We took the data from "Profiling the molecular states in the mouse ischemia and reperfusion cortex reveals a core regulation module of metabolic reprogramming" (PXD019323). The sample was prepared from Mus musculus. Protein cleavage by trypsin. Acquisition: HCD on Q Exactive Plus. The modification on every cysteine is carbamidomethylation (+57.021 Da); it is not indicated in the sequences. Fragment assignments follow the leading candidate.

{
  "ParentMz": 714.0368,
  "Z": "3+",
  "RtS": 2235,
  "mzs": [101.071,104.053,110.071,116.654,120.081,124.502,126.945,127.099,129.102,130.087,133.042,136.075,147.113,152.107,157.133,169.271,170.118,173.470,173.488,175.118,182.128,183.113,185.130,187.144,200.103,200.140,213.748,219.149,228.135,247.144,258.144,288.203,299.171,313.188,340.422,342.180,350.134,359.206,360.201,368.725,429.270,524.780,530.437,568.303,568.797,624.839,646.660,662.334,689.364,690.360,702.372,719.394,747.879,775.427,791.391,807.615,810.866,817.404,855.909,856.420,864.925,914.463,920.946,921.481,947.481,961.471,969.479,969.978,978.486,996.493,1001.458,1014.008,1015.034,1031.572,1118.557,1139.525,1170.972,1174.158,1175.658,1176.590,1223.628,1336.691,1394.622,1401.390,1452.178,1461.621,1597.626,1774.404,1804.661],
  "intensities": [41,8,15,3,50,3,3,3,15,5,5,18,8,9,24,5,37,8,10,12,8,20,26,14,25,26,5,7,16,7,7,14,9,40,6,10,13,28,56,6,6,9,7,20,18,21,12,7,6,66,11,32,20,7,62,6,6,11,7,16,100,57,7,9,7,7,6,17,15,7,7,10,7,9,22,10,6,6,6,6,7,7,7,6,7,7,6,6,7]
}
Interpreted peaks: {"101.071": "immonium Q", "104.053": "immonium M", "120.081": "immonium F", "157.133": "a2", "175.118": "y1", "185.130": "b2", "200.103": "internal-AQ", "200.140": "internal-QV-CO", "219.149": "internal-VF-CO", "228.135": "internal-QV", "247.144": "internal-VF", "299.171": "internal-AQV", "313.188": "b3", "342.180": "y3-NH3", "350.134": "internal-FSD", "359.206": "y3", "360.201": "y6++", "524.780": "y8++", "568.303": "y9++", "624.839": "y10++", "690.360": "y11++", "702.372": "y6-NH3", "719.394": "y6", "747.879": "y12++", "791.391": "y13++", "817.404": "y7-NH3", "855.909": "y14-H2O++", "856.420": "y14-NH3++", "864.925": "y14++", "914.463": "y15++", "969.479": "y16-H2O++", "969.978": "y16-NH3++", "978.486": "y16++", "1014.008": "y17++", "1118.557": "y9-NH3"}
Best candidate: LAQVFSDMISK[+86.0368]DGFRPSR
How sure: strong, 90%
Modifications: hydroxyisobutyrylation on K11; Monoisotopic mass: 2139.0783 Da; Share of listed intensity explained: 67%; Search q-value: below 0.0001; Species: Mus musculus; Order taken from the database: K11-D12, G13-R15, P16-S17